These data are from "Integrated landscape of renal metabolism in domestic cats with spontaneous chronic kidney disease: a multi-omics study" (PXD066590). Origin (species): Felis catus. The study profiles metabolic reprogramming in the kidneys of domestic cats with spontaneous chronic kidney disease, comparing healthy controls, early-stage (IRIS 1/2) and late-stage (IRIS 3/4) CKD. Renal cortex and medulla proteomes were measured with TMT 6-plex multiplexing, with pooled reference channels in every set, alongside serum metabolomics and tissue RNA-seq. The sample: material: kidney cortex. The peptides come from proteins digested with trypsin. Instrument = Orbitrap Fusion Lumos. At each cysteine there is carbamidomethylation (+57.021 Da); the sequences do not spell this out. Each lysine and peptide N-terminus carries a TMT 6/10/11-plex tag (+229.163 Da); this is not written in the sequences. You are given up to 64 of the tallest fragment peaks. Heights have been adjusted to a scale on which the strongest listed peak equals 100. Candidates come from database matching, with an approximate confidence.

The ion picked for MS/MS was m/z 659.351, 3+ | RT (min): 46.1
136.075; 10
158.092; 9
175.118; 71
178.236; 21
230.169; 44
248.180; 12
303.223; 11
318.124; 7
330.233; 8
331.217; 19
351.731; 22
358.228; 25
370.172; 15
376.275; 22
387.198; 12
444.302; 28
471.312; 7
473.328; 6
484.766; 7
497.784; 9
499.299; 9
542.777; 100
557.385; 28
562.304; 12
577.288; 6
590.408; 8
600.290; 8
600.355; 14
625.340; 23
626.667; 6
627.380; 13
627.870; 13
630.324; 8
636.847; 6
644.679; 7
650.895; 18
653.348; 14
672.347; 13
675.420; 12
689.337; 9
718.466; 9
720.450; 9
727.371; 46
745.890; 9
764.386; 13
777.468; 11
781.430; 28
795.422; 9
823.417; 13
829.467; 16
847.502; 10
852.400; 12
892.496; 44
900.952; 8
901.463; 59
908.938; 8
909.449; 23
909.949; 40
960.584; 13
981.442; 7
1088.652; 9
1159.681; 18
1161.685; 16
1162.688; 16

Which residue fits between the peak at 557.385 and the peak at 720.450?
The gap comes to 163.065. The residue that fits is tyrosine (Y), residue mass 163.063.

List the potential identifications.
TIIYGN[Deamidated]SNRPSGVPDR (near certain)

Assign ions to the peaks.
y(1) 175.12
y(3) 387.20
y(6) 630.32
y(7) 727.37
y(10)^2+ 542.78
y(11)^2+ 600.29
y(15)^2+ 823.42
b(1) 331.22
b(2) 444.30
b(3) 557.39
b(4) 720.45
b(5) 777.47
b(6) 892.50
b(9)^2+ 625.34
b(12)^2+ 745.89
b(13)^2+ 795.42
b(15)^2+ 901.46
y(1)-NH3 158.09
y(3)-NH3 370.17
a(1) 303.22
prec-H2O^3+ 653.35
Imm-Y 136.08
cleaved tag 230.17